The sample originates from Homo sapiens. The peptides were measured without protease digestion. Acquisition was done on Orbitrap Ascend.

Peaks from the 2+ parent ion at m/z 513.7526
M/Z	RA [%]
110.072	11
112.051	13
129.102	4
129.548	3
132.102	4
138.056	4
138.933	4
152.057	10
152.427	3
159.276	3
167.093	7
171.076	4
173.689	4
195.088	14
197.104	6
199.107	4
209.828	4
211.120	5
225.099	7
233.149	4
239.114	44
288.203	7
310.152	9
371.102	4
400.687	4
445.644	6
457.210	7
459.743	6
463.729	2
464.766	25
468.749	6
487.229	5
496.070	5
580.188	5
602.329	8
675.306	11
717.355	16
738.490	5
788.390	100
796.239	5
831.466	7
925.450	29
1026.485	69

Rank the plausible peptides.
THADAQDRI
Certainty: confident, 99%

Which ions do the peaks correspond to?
{"y1": 132.102, "y2": 288.203, "y5": 602.329, "y6": 717.355, "y7": 788.390, "y8": 925.450, "b2": 239.114, "b3": 310.152, "a2": 211.120, "imm(H)": 110.072}